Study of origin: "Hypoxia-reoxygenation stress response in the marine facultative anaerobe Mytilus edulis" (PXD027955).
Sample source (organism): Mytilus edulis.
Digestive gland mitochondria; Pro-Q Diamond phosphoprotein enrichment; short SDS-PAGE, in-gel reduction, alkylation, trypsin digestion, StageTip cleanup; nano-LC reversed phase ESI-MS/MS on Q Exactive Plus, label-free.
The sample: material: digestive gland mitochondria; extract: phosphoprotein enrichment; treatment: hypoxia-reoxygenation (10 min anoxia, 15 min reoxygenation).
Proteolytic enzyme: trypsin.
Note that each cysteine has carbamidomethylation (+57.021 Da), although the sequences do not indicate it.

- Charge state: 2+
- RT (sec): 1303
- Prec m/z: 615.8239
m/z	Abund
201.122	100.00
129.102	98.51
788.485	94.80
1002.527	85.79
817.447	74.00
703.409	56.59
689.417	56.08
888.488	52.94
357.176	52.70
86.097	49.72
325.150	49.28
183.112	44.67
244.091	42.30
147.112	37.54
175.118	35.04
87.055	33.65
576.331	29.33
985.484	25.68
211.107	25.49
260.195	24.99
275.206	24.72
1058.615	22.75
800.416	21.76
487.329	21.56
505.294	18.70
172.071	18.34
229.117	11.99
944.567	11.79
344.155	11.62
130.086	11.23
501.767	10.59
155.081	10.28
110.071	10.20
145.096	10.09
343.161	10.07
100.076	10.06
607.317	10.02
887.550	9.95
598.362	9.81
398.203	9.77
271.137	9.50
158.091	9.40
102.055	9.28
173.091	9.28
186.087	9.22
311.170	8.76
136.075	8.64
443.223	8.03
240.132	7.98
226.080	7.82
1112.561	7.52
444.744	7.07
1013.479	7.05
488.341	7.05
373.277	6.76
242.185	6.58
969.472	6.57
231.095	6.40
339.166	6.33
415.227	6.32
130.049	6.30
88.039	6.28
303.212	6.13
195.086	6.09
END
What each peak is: 175.118: y(1) +R; 303.212: y(2) +K; 487.329: y(4) +AL; 703.409: y(6) +SE; 817.447: y(7) +N; 888.488: y(8) +A; 444.744: y(8)(2+); 1002.527: y(9) +N; 501.767: y(9)(2+); 229.117: b(2) +EV; 343.161: b(3) +N; 158.091: y(1)-NH3; 598.362: y(5)-H2O; 800.416: y(7)-NH3; 211.107: b(2)-H2O; 325.150: b(3)-H2O; 102.055: a(1); 201.122: a(2); 186.087: int(NA); 242.185: int(LK); 86.097: immonium L/I; 87.055: immonium N
Proposed peptides:
1. EVNANSEALKR - 0.99
Mods: none
Formula: C50H87N17O19
Calculated mass: 1229.6364 Da
Precursor error: -2.6 ppm
Bonds covered: 7 of 10
Organism: Mytilus edulis
Further peaks fit a co-eluting peptide: ATNGVVLATEKK (2+), giving 147.112: y(1); 173.091: b(2); 275.206: y(2); 344.155: b(4); 443.223: b(5); 505.294: y(4); 576.331: y(5); 689.417: y(6); 788.485: y(7); 887.550: y(8); 944.567: y(9); 1058.615: y(10)